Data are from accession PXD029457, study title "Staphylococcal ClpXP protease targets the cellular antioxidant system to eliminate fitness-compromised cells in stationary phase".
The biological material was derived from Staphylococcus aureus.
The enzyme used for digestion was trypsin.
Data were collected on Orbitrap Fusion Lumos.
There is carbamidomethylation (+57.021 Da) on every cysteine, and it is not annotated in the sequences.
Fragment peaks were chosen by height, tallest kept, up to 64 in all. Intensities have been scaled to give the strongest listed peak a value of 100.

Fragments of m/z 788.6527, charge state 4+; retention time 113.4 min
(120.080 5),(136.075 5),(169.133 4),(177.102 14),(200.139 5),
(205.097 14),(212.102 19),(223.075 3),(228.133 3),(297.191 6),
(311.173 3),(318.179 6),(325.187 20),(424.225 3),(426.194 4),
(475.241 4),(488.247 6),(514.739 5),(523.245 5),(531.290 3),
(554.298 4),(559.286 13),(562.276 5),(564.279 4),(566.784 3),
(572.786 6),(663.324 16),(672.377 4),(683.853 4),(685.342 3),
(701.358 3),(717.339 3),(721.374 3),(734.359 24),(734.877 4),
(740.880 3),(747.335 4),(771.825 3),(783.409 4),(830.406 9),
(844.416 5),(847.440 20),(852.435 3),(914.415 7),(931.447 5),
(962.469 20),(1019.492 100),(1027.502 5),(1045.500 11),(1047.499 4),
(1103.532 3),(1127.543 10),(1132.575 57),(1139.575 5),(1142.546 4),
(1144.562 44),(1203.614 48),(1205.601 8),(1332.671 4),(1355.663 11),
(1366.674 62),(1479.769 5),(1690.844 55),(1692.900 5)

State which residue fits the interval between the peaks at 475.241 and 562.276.
That is a gap of 87.035, so it matches serine (S) (residue mass 87.032).

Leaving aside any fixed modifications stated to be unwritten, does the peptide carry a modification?
None.

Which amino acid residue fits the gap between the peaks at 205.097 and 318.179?
That is a gap of 113.082, so it matches leucine or isoleucine (L/I) (residue mass 113.084).

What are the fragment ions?
imm(F) 120.080
imm(Y) 136.075
a2 177.102
internal-NI-28 200.139
b2 205.097
internal-PN 212.102
internal-NI 228.133
internal-PVN 311.173
b3 318.179
internal-PNI 325.187
y7^2 424.225
y3 475.241
internal-PNIY 488.247
internal-PVNDK 554.298
internal-PNIYA 559.286
y4 562.276
y15^3 564.279
y10^2 566.784
y5 663.324
internal-PNIYAI 672.377
y12^2 683.853
internal-PVNDKF 701.358
y6-17 717.339
y6 734.359
y7-17 830.406
y7 847.440
y8 962.469
y9 1019.492
y10 1132.575
b21-17^2 1144.562
y11 1203.614
y12 1366.674
y13 1479.769
y15 1690.844

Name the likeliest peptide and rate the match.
{"GFIPVNDKFETNVPNIYAIGDIATSHYR": 0.99}

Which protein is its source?
Coenzyme A disulfide reductase (cdr, Q99VC0), residues 257 to 284.

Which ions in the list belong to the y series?
y3, y4, y5, y6, y7, y8, y9, y10, y11, y12, y13 and y15.

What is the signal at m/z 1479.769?
The peak at m/z 1479.769 is assigned to y13, which represents the last 13 residues (IYAIGDIATSHYR), charge 1+.